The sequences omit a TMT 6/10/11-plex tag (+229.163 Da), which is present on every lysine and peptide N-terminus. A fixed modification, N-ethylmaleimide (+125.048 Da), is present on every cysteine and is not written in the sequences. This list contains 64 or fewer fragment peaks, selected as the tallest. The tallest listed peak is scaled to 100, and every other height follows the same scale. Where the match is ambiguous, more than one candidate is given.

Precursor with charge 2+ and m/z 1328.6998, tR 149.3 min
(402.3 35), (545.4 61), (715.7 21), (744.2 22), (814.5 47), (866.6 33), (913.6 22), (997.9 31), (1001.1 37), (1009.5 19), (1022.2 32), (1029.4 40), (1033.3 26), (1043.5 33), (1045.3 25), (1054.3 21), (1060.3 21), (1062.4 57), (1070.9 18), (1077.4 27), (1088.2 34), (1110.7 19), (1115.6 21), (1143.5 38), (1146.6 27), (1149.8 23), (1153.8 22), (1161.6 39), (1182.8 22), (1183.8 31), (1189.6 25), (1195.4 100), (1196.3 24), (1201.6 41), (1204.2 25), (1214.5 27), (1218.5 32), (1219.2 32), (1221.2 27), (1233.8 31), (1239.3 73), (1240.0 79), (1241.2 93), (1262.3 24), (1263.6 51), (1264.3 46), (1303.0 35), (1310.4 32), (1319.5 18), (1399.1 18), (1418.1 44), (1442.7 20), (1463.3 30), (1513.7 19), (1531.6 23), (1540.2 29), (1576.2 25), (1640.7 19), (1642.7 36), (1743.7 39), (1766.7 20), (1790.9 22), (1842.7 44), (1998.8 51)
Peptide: TVDIGVVTAEDALNYGFSGVMLR
Certainty: 90%
Modified residues: only the fixed ones; Bond coverage: 9 of 22; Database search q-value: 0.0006; Source protein: NADH dehydrogenase [ubiquinone] iron-sulfur protein 2, mitochondrial (Ndufs2, Q91WD5); Position in protein: 272-294; Species: Mus musculus; Measured neutral mass: 2655.385 Da
Annotation: {"545.4": "b(3)", "1998.8": "y(19)", "814.5": "b(6)", "1842.7": "y(17)", "1029.4": "y(9)", "1743.7": "y(16)", "1143.5": "y(10)", "1642.7": "y(15)", "402.3": "a(2)", "866.6": "y(8)", "1214.5": "b(10)", "913.6": "b(7)", "1790.9": "b(15)", "1442.7": "y(13)", "1513.7": "b(13)", "1319.5": "p-H2O 2+"}

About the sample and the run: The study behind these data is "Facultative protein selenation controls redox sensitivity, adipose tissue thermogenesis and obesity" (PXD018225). The sample material stems from Mus musculus. enzyme=trypsin. MS instrument: LTQ Orbitrap Velos | fragmentation: CID. Fragment masses are of low resolution, good to about 0.5 m/z.